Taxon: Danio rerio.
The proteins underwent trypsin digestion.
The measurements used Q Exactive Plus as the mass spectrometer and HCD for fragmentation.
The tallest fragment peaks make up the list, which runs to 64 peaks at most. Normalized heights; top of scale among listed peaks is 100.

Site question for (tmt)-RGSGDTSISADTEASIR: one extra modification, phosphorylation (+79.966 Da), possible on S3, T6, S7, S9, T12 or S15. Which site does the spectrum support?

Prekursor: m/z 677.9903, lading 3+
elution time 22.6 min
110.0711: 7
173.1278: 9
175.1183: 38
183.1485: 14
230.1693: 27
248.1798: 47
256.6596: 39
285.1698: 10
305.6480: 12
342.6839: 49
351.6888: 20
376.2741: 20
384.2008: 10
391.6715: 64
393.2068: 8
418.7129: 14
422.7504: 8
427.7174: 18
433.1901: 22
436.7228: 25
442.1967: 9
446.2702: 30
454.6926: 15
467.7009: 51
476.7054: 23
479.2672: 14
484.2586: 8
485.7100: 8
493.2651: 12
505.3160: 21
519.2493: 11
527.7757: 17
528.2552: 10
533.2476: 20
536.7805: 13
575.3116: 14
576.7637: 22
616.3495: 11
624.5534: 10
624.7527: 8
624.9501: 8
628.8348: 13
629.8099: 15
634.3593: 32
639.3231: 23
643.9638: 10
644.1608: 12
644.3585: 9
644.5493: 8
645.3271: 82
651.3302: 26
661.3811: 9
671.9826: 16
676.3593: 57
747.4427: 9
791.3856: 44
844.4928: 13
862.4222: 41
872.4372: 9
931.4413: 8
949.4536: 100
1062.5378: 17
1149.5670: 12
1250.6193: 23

Supporting ion data: b3^2+ at 305.6480, b5^2+ at 391.6715 and y12 at 1250.6193. Fit: S3, not T6. Putting the modification on S3 matches b3^2+ at 305.6480, b5^2+ at 391.6715 and y12 at 1250.6193; putting it on S7 does not. The signal assigned to b5^2+ at 391.6715, y9 at 949.4536 and y12 at 1250.6193 is compatible with S3 and not with S9. Answer: S3 ((tmt)-RGS(ph)GDTSISADTEASIR).

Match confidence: 99%
Peak labels:
175.1183: y1
230.1693: intact tag
256.6596: b3-H3PO4^2+
285.1698: b4-H3PO4^2+
305.6480: b3^2+
342.6839: b5-H3PO4^2+
391.6715: b5^2+
393.2068: b6-H3PO4^2+
433.1901: b6-H2O^2+
436.7228: b7-H3PO4^2+
442.1967: b6^2+
446.2702: y4
476.7054: b7-H2O^2+
485.7100: b7^2+
493.2651: b8-H3PO4^2+
533.2476: b8-H2O^2+
536.7805: b9-H3PO4^2+
575.3116: y5
576.7637: b9-H2O^2+
629.8099: b11-H3PO4^2+
645.3271: p-H3PO4^3+
671.9826: p-H2O^3+
676.3593: y6
791.3856: y7
862.4222: y8
872.4372: b7-H3PO4
931.4413: y9-H2O
949.4536: y9
1062.5378: y10
1149.5670: y11
1250.6193: y12